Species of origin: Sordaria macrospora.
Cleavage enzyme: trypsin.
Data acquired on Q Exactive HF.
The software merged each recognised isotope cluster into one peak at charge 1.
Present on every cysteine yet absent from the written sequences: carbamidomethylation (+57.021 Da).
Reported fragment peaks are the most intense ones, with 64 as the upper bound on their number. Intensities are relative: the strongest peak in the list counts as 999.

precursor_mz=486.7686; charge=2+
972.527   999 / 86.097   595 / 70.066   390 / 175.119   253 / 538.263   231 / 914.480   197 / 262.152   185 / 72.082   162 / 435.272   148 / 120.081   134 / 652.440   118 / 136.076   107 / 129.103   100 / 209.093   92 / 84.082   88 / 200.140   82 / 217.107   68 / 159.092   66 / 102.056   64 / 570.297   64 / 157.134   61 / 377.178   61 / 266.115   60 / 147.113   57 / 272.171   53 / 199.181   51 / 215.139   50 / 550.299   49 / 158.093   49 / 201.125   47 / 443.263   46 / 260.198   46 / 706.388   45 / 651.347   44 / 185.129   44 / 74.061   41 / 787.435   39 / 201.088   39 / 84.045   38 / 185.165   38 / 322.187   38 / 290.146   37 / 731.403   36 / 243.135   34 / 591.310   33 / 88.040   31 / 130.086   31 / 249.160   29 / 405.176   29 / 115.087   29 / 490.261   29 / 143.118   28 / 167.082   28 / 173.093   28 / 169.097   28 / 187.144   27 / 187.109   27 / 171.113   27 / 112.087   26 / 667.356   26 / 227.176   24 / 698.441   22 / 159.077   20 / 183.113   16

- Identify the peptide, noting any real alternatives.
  {"LAHIDFTR": "95%"}

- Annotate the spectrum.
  {"y1+": 175.12, "y4+": 538.26, "y5+": 651.35, "b2+": 185.13, "b3+": 322.19, "b4+": 435.27, "b5+": 550.30, "y1-NH3+": 158.09, "a2+": 157.13, "precursor+": 972.53, "imm(T)": 74.06, "imm(L/I)": 86.10, "imm(D)": 88.04, "imm(R-NH3)": 112.09, "imm(F)": 120.08}

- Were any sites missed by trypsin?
  No missed cleavages.

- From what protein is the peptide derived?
  GA4 desaturase (SMACR_08858, A0A8S8ZFC6), residues 165 to 172.